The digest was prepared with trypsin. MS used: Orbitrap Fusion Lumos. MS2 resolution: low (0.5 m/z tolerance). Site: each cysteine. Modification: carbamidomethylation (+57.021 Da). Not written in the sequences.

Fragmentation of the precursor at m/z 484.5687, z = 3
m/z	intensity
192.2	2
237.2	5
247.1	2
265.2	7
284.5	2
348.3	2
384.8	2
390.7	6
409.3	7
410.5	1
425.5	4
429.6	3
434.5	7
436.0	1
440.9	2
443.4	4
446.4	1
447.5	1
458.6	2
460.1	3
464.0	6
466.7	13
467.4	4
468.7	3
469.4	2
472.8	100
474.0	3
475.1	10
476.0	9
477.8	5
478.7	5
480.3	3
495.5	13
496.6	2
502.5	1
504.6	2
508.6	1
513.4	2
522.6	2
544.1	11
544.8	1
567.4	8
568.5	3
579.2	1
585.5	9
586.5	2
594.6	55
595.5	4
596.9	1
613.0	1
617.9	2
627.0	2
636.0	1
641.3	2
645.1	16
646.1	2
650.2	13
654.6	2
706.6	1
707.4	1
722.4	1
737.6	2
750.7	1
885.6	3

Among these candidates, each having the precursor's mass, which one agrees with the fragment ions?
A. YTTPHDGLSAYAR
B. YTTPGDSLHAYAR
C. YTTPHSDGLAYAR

Option A: YTTPHDGLSAYAR.

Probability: 0.99
Fragment matches:
409.3,y3
480.3,y4
567.4,y5
495.5,y9 2+
544.1,y10 2+
594.6,y11 2+
645.1,y12 2+
265.2,b2
885.6,b8
443.4,b8 2+
585.5,y11-H2O 2+
247.1,b2-H2O
348.3,b3-H2O
477.8,b9-H2O 2+
237.2,a2
568.5,y5 isotope